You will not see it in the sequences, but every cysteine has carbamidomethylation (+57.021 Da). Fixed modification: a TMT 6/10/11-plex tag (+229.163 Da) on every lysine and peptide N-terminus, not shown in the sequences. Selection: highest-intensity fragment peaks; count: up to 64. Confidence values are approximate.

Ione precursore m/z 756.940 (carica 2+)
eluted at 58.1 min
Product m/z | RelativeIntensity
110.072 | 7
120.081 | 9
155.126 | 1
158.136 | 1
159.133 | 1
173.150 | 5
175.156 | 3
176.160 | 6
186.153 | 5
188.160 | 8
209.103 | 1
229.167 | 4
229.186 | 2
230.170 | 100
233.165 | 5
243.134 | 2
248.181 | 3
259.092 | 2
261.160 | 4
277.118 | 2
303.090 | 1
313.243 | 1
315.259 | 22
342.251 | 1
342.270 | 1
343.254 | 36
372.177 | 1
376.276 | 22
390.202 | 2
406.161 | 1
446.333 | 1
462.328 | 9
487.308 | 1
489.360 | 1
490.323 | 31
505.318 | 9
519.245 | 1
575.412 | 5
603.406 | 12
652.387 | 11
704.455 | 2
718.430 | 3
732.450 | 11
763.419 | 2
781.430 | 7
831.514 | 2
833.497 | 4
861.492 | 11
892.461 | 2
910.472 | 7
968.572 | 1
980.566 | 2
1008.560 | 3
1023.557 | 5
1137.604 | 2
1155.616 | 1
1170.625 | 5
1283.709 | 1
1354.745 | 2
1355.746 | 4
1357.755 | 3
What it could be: {"LFIEEFEK": 0.99}
Modified residues: only the fixed ones | Calculated monoisotopic mass: 1511.8641 Da | Share of listed intensity explained: 83% | Cleavages seen: 7 of 7 | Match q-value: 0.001 | Protein's organism: Plasmodium falciparum | Observed mass: 1511.865 Da
Explained peaks: {"120.081": "imm. F", "230.170": "whole tag", "233.165": "internal-FI-CO", "243.134": "internal-IE", "259.092": "internal-EE", "261.160": "internal-FI", "277.118": "internal-EF", "315.259": "a1", "343.254": "b1", "372.177": "internal-IEE", "376.276": "y1", "390.202": "internal-FIE", "406.161": "internal-EEF", "462.328": "a2", "487.308": "y2-H2O", "490.323": "b2", "505.318": "y2", "519.245": "internal-FIEE", "575.412": "a3", "603.406": "b3", "652.387": "y3", "704.455": "a4", "732.450": "b4", "763.419": "y4-H2O", "781.430": "y4", "833.497": "a5", "861.492": "b5", "892.461": "y5-H2O", "910.472": "y5", "980.566": "a6", "1008.560": "b6", "1023.557": "y6", "1137.604": "b7", "1170.625": "y7"}

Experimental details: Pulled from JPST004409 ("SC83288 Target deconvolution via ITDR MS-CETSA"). Derived from Plasmodium falciparum. Target deconvolution of the antimalarial compound SC83288 in live Plasmodium falciparum using isothermal dose-response mass spectrometry cellular thermal shift assay (ITDR-MS-CETSA). Cells were treated with a 10-point drug concentration range plus DMSO, heated at one of four temperatures (37, 50, 55, 60 °C), and the dose series was multiplexed by TMT labelling and split into 20 high-pH fractions per temperature. Sample details: run type: fraction series; material: live cells; treatment: SC83288 dose series and vehicle (DMSO); thermal challenge temperature: 37 °C; TMT channels: 10-point SC83288 concentration range and DMSO; fraction: 8. For digestion, trypsin was used. Spectra from Q Exactive, fragmentation method HCD.